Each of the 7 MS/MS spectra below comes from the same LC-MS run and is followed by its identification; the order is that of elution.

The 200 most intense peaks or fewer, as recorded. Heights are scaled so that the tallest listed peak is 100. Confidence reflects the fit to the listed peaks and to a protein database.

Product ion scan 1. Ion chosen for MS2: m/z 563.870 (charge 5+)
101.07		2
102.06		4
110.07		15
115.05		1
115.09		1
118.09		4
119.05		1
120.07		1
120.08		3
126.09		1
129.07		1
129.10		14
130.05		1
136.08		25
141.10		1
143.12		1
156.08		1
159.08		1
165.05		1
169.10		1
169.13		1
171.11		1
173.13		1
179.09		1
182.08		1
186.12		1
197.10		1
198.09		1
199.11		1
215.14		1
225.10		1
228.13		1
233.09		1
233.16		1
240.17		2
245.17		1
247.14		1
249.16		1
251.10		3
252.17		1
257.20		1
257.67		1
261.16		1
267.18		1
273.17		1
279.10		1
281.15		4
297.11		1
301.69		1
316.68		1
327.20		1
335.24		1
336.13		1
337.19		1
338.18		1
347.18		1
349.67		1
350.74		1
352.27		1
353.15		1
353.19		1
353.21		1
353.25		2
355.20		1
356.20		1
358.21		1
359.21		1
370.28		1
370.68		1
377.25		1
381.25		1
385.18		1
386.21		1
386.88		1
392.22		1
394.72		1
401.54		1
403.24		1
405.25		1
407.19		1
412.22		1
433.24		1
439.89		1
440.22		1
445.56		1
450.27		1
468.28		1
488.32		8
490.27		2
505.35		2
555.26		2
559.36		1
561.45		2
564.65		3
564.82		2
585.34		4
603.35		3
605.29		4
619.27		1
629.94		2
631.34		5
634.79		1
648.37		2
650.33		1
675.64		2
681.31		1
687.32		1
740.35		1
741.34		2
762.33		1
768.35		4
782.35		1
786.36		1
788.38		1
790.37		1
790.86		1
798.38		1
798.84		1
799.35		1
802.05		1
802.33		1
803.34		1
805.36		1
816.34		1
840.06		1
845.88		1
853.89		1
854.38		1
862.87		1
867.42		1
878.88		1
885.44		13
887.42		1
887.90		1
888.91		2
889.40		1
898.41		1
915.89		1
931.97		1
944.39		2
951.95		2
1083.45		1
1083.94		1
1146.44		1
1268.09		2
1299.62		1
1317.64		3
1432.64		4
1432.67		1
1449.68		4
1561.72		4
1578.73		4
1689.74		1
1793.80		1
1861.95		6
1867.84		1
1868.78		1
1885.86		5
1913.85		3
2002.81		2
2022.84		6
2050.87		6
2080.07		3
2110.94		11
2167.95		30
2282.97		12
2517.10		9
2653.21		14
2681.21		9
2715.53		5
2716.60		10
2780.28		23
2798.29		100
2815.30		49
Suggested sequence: KKIYDGGARTEDDEQSHPTKYDYV - 0.99
Modified residues: none
Peak assignments: y(1) 118.09 | y(2) 281.15 | y(6) 788.38 | y(7) 885.44 | y(9)²⁺ 555.26 | y(12)²⁺ 741.34 | y(13)²⁺ 798.84 | y(18) 2110.94 | y(19) 2167.95 | y(20) 2282.97 | b(2) 257.20 | b(2)²⁺ 129.10 | b(3) 370.28 | b(4)²⁺ 267.18 | b(5) 648.37 | b(6)²⁺ 353.19 | b(12)³⁺ 445.56 | b(13) 1449.68 | b(14) 1578.73 | b(15)²⁺ 853.89 | b(16) 1793.80 | b(22)²⁺ 1268.09 | y(7)-H2O 867.42 | b(2)-NH3 240.17 | b(3)-H2O 352.27 | b(3)-NH3 353.25 | b(5)-NH3 631.34 | b(12)-NH3 1317.64 | b(13)-NH3 1432.64 | b(14)-NH3 1561.72 | b(15)-NH3 1689.74 | b(16)-NH3²⁺ 888.91 | b(17)-NH3 1913.85 | b(23)-NH3 2681.21 | precursor 2815.30 | internal PTK 327.20 | internal KIY 405.25 | internal KYD 407.19 | internal PTKY 490.27 | internal PTKYD 605.29 | internal PTKYDY 768.35 | immonium Q 101.07 | immonium E 102.06 | immonium H 110.07 | immonium Y 136.08

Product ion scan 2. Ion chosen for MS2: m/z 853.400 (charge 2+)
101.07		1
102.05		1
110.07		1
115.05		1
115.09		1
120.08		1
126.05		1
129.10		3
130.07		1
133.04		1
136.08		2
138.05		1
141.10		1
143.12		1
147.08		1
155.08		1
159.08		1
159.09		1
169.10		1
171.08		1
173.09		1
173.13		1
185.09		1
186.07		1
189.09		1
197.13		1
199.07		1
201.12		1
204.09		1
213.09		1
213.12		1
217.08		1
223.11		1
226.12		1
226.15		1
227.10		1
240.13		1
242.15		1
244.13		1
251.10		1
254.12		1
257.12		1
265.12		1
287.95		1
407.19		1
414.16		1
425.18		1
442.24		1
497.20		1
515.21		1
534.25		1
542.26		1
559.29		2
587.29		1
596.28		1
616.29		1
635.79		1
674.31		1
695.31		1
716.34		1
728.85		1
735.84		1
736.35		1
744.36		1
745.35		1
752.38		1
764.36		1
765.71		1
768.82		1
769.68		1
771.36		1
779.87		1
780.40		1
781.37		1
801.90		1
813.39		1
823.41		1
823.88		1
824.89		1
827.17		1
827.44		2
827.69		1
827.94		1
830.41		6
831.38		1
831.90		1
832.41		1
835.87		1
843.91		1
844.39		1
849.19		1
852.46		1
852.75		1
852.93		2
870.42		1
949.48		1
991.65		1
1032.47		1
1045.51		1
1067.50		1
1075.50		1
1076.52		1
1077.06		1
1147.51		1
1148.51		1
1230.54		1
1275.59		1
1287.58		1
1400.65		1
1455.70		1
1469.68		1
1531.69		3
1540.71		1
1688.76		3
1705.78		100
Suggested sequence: SYYTVFDRDNNRVG - 0.90
Modified residues: none
Peak assignments: y(5) 559.29 | y(6) 674.31 | y(7) 830.41 | y(10)²⁺ 596.28 | y(12) 1455.70 | b(2) 251.10 | b(3) 414.16 | b(4) 515.21 | b(8) 1032.47 | b(9) 1147.51 | b(12) 1531.69 | y(5)-NH3 542.26 | y(7)-NH3 813.39 | y(9)-NH3 1075.50 | y(10)-H2O²⁺ 587.29 | y(11)-NH3 1275.59 | b(4)-H2O 497.20 | a(2) 223.11 | precursor-H2O²⁺ 844.39 | precursor 1705.78 | immonium F 120.08 | immonium Y 136.08 | b(9)+i 1148.51

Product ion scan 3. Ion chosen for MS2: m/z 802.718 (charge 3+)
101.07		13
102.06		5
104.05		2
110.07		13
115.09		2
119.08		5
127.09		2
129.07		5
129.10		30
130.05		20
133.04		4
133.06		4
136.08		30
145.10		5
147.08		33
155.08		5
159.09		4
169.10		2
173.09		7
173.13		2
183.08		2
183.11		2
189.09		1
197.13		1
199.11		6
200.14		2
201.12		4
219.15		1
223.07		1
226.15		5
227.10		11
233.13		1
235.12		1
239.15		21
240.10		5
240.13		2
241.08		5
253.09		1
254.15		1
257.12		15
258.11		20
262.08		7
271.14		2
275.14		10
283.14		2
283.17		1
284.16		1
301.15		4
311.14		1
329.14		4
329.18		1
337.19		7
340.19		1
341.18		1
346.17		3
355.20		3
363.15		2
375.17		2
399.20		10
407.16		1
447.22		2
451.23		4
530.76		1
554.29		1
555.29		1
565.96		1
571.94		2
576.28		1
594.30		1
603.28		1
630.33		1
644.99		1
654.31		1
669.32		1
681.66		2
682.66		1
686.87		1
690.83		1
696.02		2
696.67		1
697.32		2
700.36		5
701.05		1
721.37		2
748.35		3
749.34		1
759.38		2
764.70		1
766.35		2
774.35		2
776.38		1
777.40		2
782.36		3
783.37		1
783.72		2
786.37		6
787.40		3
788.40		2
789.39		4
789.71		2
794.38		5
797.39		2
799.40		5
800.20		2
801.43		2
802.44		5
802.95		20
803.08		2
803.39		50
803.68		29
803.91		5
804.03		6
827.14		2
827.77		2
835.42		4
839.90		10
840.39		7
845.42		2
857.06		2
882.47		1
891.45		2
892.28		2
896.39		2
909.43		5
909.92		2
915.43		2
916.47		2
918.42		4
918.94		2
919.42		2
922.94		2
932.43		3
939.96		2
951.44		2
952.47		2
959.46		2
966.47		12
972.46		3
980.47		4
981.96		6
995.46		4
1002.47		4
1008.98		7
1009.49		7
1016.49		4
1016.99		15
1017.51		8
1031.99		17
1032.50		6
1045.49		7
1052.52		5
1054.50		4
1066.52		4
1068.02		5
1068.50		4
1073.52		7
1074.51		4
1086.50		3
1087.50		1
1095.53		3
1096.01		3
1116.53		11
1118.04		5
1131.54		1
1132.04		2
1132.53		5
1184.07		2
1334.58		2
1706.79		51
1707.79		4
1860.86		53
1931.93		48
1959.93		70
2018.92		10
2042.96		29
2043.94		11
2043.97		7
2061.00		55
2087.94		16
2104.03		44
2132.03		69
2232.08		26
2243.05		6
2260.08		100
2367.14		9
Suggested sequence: TC(cam)IMAPRERINC(cam)GFPGVTAQQ - 0.90
Modified residues: carbamidomethylation on C2 and carbamidomethylation on C12
Peak assignments: y(1) 147.08 | y(2) 275.14 | y(3) 346.17 | y(4) 447.22 | y(7) 700.36 | y(18)²⁺ 1016.49 | b(2) 262.08 | b(3) 375.17 | b(14) 1706.79 | b(16) 1860.86 | b(17) 1959.93 | b(17)²⁺ 980.47 | b(18) 2061.00 | b(19) 2132.03 | b(19)²⁺ 1066.52 | b(20) 2260.08 | y(1)-H2O 129.07 | y(1)-NH3 130.05 | y(2)-H2O 257.12 | y(2)-NH3 258.11 | y(3)-NH3 329.14 | b(18)-H2O 2042.96 | b(20)-NH3 2243.05 | a(17) 1931.93 | a(19) 2104.03 | a(20) 2232.08 | internal PG-CO 127.09 | internal TA-CO 145.10 | internal PG 155.08 | internal AP 169.10 | internal TA 173.09 | internal VT-CO 173.13 | internal VT-H2O 183.11 | internal VT 201.12 | internal PGV 254.15 | internal TAQ-H2O 283.14 | internal TAQ 301.15 | internal GVTA 329.18 | internal PGVT 355.20 | internal PGVTAQ 554.29 | immonium Q 101.07 | immonium E 102.06 | immonium M 104.05 | immonium C(cam) 133.04 | internal PGVTAQ+i 555.29 | b(14)+i 1707.79 | b(18)-H2O+i 2043.97

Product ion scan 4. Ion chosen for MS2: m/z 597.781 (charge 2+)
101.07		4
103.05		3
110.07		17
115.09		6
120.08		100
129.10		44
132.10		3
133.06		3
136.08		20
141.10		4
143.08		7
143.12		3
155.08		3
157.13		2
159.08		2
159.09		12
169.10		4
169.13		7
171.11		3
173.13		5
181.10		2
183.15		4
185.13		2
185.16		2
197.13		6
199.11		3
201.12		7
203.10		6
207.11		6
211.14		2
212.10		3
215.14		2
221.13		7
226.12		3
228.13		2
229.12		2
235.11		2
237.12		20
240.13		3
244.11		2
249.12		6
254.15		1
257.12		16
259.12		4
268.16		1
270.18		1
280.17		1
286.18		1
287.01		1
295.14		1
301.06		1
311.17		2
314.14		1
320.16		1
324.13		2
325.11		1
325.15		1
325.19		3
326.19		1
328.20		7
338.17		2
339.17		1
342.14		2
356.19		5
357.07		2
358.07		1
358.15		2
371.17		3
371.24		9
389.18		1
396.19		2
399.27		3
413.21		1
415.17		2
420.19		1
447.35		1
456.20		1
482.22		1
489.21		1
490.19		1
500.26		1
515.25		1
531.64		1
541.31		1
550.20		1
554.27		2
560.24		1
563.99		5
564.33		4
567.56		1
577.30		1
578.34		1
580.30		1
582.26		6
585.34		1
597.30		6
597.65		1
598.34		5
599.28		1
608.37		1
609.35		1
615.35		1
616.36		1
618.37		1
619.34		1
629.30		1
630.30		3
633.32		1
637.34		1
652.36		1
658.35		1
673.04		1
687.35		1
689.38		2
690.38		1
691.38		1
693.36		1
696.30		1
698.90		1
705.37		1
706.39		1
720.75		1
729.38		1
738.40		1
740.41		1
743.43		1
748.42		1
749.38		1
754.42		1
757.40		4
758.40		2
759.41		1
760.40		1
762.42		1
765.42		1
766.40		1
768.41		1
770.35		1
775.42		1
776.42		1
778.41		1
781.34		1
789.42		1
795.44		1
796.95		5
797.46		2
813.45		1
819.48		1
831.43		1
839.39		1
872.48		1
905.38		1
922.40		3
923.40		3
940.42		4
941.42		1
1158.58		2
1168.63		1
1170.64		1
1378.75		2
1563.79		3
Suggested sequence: AANVGWNGSTFA - 0.99
Modified residues: none
Peak assignments: y(2) 237.12 | y(3) 338.17 | y(5) 482.22 | b(2) 143.08 | b(3) 257.12 | b(4) 356.19 | b(5) 413.21 | b(8) 770.35 | y(3)-H2O 320.16 | b(4)-NH3 339.17 | b(5)-NH3 396.19 | b(6)-NH3 582.26 | b(7)-NH3 696.30 | b(9)-H2O 839.39 | b(10)-H2O 940.42 | a(2) 115.09 | a(4) 328.20 | internal GWN 358.15 | internal GWNG 415.17 | immonium F 120.08 | immonium W 159.09 | b(10)-H2O+i 941.42

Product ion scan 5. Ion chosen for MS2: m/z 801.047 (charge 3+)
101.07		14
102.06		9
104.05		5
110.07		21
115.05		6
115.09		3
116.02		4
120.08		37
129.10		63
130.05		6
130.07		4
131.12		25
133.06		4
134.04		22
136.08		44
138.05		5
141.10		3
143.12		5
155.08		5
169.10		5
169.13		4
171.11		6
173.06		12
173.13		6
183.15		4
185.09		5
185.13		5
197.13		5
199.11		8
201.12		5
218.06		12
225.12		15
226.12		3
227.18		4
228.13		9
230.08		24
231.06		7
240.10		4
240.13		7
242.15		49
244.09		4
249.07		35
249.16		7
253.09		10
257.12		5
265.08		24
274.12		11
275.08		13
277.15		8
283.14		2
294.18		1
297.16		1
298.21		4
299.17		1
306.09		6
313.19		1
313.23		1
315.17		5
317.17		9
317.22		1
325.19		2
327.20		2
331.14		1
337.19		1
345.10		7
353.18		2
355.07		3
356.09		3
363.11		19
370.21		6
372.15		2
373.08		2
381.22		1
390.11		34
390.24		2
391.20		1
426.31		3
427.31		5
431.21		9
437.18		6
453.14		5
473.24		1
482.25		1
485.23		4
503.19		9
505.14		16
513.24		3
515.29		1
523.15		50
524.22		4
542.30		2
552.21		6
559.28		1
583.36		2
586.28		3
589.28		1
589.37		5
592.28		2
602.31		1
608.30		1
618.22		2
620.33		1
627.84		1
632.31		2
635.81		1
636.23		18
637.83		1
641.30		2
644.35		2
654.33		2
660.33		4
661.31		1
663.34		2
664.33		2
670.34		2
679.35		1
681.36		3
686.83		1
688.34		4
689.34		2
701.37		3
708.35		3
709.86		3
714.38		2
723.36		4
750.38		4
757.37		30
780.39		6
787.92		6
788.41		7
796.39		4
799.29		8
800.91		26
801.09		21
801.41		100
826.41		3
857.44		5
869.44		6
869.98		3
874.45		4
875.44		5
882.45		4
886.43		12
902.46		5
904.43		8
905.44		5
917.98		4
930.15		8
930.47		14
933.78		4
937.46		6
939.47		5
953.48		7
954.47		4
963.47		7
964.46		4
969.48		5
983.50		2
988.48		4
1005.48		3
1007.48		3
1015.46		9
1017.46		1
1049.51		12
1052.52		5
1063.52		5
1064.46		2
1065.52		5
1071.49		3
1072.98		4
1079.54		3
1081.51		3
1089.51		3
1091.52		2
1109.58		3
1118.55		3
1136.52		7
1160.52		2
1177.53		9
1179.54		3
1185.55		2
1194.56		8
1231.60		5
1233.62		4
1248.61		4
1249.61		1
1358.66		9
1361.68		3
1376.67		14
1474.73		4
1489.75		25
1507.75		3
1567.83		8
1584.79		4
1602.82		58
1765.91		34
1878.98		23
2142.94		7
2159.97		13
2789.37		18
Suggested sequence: IQQDTKGDYQKALLYLC(cam)GGDD - 0.99
Modified residues: carbamidomethylation on C17
Peak assignments: y(1) 134.04 | y(2) 249.07 | y(3) 306.09 | y(4) 363.11 | y(5) 523.15 | y(6) 636.23 | y(7) 799.29 | y(19) 2159.97 | b(2) 242.15 | b(3) 370.21 | b(4) 485.23 | b(5) 586.28 | b(6) 714.38 | b(8) 886.43 | b(9) 1049.51 | b(10) 1177.53 | b(10)²⁺ 589.28 | b(12) 1376.67 | b(13) 1489.75 | b(14) 1602.82 | b(15) 1765.91 | b(16) 1878.98 | y(2)-H2O 231.06 | y(4)-H2O 345.10 | y(5)-H2O 505.14 | y(6)-H2O 618.22 | y(18)-H2O²⁺ 1007.48 | y(19)-NH3 2142.94 | y(19)-H2O²⁺ 1071.49 | b(2)-NH3 225.12 | b(3)-NH3 353.18 | b(10)-NH3 1160.52 | b(12)-H2O 1358.66 | b(15)-H2O²⁺ 874.45 | internal GGD 230.08 | internal C(cam)GG 275.08 | internal ALL 298.21 | internal KAL 313.23 | internal LC(cam)G 331.14 | internal QQD 372.15 | internal C(cam)GGD 390.11 | internal LLY 390.24 | internal KALL 426.31 | internal YLC(cam) 437.18 | internal QDTK 473.24 | immonium Q 101.07 | immonium Y 136.08

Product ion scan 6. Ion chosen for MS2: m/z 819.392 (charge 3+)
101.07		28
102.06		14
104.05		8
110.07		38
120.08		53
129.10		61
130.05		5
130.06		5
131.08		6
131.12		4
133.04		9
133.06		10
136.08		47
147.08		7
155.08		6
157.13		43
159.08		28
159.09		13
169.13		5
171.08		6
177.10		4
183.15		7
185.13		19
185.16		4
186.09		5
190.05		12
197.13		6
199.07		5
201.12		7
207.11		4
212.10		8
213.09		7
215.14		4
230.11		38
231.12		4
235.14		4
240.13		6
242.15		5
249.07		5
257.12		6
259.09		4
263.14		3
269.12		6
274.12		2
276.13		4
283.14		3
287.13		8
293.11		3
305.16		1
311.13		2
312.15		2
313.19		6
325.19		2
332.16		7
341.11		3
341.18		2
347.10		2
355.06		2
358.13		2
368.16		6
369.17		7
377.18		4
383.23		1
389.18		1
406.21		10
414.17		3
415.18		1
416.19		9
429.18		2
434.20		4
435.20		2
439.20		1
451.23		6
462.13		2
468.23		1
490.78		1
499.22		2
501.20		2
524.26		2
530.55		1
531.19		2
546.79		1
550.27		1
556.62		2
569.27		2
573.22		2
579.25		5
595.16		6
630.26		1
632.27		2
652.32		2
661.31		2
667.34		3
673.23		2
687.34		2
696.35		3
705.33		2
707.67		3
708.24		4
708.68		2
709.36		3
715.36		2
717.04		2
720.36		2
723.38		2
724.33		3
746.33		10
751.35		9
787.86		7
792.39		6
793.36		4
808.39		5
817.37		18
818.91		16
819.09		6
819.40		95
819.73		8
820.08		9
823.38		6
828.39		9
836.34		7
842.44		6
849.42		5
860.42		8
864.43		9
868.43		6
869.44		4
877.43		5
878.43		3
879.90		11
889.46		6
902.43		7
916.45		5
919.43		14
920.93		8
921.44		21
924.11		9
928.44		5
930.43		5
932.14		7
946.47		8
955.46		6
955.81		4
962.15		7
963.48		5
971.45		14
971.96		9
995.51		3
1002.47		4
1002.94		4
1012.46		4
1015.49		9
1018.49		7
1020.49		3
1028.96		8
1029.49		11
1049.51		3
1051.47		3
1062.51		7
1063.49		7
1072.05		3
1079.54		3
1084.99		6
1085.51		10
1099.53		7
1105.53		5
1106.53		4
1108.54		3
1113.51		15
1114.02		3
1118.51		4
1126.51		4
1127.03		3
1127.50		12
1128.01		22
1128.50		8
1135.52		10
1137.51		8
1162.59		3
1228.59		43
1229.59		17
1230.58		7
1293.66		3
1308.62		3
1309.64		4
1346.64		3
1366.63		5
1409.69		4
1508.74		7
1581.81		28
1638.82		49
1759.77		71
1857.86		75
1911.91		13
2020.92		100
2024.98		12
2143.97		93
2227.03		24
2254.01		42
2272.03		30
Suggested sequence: AIQSDTSGDYRTVLLKIC(cam)GEDD - 0.99
Modified residues: carbamidomethylation on C18
Peak assignments: y(2) 249.07 | y(5) 595.16 | y(6) 708.24 | y(7) 836.34 | y(9) 1062.51 | y(13) 1581.81 | y(15)²⁺ 877.43 | y(16)²⁺ 920.93 | y(17)²⁺ 971.45 | y(18)²⁺ 1028.96 | y(19) 2143.97 | y(20) 2272.03 | b(2) 185.13 | b(3) 313.19 | y(19)-H2O²⁺ 1063.49 | y(20)-H2O 2254.01 | y(20)-H2O²⁺ 1127.50 | y(20)-NH3²⁺ 1128.01 | a(2) 157.13 | internal C(cam)GE 347.10 | immonium Q 101.07 | immonium E 102.06 | immonium C(cam) 133.04 | immonium Y 136.08 | y(20)-NH3²⁺+i 1128.50

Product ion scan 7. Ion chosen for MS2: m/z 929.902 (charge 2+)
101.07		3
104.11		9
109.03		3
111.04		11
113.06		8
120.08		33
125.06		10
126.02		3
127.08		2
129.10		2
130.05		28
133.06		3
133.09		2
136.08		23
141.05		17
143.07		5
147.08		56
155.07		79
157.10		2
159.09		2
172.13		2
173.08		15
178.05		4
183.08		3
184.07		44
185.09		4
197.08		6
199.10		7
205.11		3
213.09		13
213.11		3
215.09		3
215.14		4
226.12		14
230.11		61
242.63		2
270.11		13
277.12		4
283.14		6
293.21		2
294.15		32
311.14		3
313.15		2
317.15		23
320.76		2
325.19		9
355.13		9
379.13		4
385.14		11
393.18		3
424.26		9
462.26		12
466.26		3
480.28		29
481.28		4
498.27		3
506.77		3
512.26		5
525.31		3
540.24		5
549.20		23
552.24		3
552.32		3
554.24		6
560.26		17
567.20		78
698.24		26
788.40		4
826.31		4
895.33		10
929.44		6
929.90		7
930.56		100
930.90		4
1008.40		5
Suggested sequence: (pyro)-QADGPDMQSLFTQYFQ - 0.90
Modified residues: cyclisation to pyroglutamate on the N-terminus
Peak assignments: y(1) 147.08 | y(2) 294.15 | b(2) 183.08 | b(4) 355.13 | b(6) 567.20 | b(7) 698.24 | b(8) 826.31 | y(1)-NH3 130.05 | y(2)-NH3 277.12 | b(6)-H2O 549.20 | b(9)-H2O 895.33 | b(10)-H2O 1008.40 | a(3) 270.11 | precursor²⁺ 929.90 | internal DGPD 385.14 | internal TQY 393.18 | internal FTQY 540.24 | immonium Q 101.07 | immonium F 120.08 | immonium Y 136.08

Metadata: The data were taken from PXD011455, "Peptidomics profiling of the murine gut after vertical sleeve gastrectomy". The sample was prepared from Mus musculus. Recorded for this sample: extract: 80% acetonitrile supernatant, HLB solid phase extraction, reduced and alkylated peptides. The peptides were not produced by a protease digestion step. Instrument for these spectra: Q Exactive.